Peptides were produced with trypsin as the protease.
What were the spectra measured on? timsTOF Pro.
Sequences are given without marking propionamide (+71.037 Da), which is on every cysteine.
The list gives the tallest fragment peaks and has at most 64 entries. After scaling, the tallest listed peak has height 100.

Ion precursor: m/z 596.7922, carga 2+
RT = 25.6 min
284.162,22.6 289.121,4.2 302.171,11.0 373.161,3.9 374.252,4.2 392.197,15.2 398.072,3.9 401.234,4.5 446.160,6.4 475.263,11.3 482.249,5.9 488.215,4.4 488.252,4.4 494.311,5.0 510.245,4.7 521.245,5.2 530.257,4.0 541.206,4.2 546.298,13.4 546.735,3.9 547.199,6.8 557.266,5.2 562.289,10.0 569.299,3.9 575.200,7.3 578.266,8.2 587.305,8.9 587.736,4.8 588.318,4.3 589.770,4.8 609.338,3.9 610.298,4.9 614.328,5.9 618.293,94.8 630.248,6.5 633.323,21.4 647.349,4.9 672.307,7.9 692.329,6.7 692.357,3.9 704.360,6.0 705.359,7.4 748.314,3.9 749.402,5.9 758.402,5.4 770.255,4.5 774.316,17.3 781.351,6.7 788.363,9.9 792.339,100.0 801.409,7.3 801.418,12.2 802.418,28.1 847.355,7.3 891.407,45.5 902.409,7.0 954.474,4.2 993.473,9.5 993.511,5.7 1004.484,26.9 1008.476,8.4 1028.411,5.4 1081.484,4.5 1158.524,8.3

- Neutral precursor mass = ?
  The neutral mass is 1191.570 Da, from (m/z − 1.00728) × 2.

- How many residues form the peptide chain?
  It contains 10 residues.

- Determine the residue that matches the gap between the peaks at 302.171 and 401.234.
  The gap equals 99.063 and corresponds to valine (V), which has a residue mass of 99.068.

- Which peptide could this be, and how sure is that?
  1. STLVCPECAK	confident

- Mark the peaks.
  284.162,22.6[b3-18] 289.121,4.2[unassigned] 302.171,11.0[b3] 373.161,3.9[unassigned] 374.252,4.2[unassigned] 392.197,15.2[y3] 398.072,3.9[unassigned] 401.234,4.5[b4] 446.160,6.4[unassigned] 475.263,11.3[unassigned] 482.249,5.9[unassigned] 488.215,4.4[unassigned] 488.252,4.4[TLVC internal] 494.311,5.0[unassigned] 510.245,4.7[unassigned] 521.245,5.2[y4] 530.257,4.0[unassigned] 541.206,4.2[unassigned] 546.298,13.4[unassigned] 546.735,3.9[unassigned] 547.199,6.8[unassigned] 557.266,5.2[unassigned] 562.289,10.0[unassigned] 569.299,3.9[unassigned] 575.200,7.3[CPEC internal] 578.266,8.2[unassigned] 587.305,8.9[unassigned] 587.736,4.8[unassigned] 588.318,4.3[unassigned] 589.770,4.8[unassigned] 609.338,3.9[unassigned] 610.298,4.9[unassigned] 614.328,5.9[unassigned] 618.293,94.8[y5] 630.248,6.5[unassigned] 633.323,21.4[unassigned] 647.349,4.9[unassigned] 672.307,7.9[unassigned] 692.329,6.7[unassigned] 692.357,3.9[unassigned] 704.360,6.0[unassigned] 705.359,7.4[unassigned] 748.314,3.9[unassigned] 749.402,5.9[unassigned] 758.402,5.4[unassigned] 770.255,4.5[unassigned] 774.316,17.3[unassigned] 781.351,6.7[unassigned] 788.363,9.9[unassigned] 792.339,100.0[y6] 801.409,7.3[unassigned] 801.418,12.2[unassigned] 802.418,28.1[unassigned] 847.355,7.3[unassigned] 891.407,45.5[y7] 902.409,7.0[unassigned] 954.474,4.2[unassigned] 993.473,9.5[unassigned] 993.511,5.7[unassigned] 1004.484,26.9[y8] 1008.476,8.4[unassigned] 1028.411,5.4[unassigned] 1081.484,4.5[unassigned] 1158.524,8.3[unassigned]

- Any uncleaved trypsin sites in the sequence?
  Zero missed sites.